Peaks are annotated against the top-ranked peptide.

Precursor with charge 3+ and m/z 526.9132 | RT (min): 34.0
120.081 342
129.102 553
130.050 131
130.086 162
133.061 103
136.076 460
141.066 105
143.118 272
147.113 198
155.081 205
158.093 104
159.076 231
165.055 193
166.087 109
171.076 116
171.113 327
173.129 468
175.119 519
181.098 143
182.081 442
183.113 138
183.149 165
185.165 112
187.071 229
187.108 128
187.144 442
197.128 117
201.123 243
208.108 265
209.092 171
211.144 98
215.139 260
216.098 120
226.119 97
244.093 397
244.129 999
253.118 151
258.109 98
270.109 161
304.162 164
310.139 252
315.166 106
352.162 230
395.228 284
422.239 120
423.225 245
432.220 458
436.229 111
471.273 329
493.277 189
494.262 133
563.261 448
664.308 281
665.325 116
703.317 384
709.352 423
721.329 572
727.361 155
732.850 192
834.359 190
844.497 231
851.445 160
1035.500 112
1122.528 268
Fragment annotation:
y1: 175.119
y2: 304.162
y3: 432.220
y4: 563.261
y5: 664.308
y6: 721.329
b2: 226.119
b7: 727.361
y1-NH3: 158.093
y6-H2O: 703.317
y6-H2O^2: 352.162
y7-H2O: 834.359
b2-H2O: 208.108
b2-NH3: 209.092
b3-NH3: 310.139
b4-H2O: 422.239
b4-NH3: 423.225
b5-H2O: 493.277
b5-NH3: 494.262
b7-H2O: 709.352
Proposed sequence: QPTLATDMGTMQER (prob. 0.99)
Mods: none
Formula: C63H107N19O24S2
Share of listed intensity explained: 34%
Backbone bonds with an ion: 8 of 13
From protein: ATP synthase F(1) complex catalytic subunit beta, mitochondrial (Atp5f1b, P56480)
Residues: 332-345
Precursor neutral mass: 1577.718 Da
Cleavage: one end was not made by the enzyme

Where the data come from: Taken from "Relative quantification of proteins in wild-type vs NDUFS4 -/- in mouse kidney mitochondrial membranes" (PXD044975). This sample is of Mus musculus origin. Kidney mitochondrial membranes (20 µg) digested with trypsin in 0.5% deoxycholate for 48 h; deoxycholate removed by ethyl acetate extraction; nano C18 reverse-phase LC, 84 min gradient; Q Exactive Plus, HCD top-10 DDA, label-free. Proteins were digested with trypsin. Fragment ions were generated by HCD.